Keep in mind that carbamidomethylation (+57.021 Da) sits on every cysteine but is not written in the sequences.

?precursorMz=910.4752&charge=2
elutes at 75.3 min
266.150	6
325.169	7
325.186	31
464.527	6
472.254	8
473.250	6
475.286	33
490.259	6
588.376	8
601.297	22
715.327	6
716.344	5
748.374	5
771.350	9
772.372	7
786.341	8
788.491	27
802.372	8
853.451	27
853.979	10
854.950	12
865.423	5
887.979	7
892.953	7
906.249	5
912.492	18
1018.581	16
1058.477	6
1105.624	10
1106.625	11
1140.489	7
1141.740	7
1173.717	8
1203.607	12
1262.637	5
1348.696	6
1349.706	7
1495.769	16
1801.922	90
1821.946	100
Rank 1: NPIFENSTESILNTIK
Probability: 99%
Mods: none
Formula: C80H130N20O28
Theoretical neutral mass: 1818.9363 Da
Error: -0.3 ppm
Explained intensity: 40%
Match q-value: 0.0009
Source protein: Kdo domain containing protein (SAMN05444388_105263, A0A1M5P7I4)
Protein positions: 6-21
Measured neutral mass: 1818.936 Da
Fragment matches: 325.186 [b(3)]; 472.254 [b(4)]; 475.286 [y(4)]; 588.376 [y(5)]; 601.297 [b(5)]; 715.327 [b(6)]; 748.374 [y(13)(2+)]; 788.491 [y(7)]; 802.372 [b(7)]; 853.451 [y(15)(2+)]; 1018.581 [y(9)]; 1105.624 [y(10)]; 1106.625 [y(10) isotope]; 1348.696 [y(12)]; 1349.706 [y(12) isotope]; 1495.769 [y(13)]

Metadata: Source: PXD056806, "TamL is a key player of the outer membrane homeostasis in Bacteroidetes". The sample was taken from Flavobacterium johnsoniae. Experimental condition: medium: CYE medium. The digest was prepared with trypsin. The instrument was timsTOF Pro.